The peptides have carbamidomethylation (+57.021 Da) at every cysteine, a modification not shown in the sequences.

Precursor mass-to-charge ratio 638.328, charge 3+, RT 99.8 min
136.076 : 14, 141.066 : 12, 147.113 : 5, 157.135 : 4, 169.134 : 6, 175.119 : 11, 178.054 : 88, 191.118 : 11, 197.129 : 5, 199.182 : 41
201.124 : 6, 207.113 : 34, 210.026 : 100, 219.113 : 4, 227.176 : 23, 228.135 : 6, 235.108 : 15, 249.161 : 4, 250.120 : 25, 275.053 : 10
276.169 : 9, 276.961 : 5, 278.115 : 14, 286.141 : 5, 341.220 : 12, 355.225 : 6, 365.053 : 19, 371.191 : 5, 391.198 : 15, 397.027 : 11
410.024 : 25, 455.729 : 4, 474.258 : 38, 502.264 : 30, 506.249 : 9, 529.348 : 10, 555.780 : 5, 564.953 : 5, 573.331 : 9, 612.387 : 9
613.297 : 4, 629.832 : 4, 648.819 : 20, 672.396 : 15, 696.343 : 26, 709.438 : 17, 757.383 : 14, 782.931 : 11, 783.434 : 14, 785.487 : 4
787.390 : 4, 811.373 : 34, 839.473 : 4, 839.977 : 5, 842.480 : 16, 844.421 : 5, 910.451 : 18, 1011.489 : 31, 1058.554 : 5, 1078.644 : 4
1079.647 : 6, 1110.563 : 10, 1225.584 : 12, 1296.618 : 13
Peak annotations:
- y1, 175.119
- y2, 276.169
- y4, 502.264
- y6, 696.343
- y7, 811.373
- y8, 910.451
- y8 2+, 455.729
- y9, 1011.489
- y9 2+, 506.249
- y10, 1110.563
- y10 2+, 555.780
- y11, 1225.584
- y11 2+, 613.297
- y12, 1296.618
- y12 2+, 648.819
- b2, 227.176
- b3, 341.220
- a2, 199.182
- int ADV, 286.141
- int LNY, 391.198
- imm Y, 136.076
Likeliest peptide: LLNYLADVTVN[Deamidated]GHPETR
How sure: 0.99
Modified residues: deamidation on N11
Theoretical neutral mass: 1911.9690 Da
Cleavages seen: 12 of 16
Neutral mass: 1911.962 Da
Stretches of unproven order: Y4-L5, G12-H13, P14-E15

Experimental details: Digestion protease: trypsin. Which instrument? Q Exactive.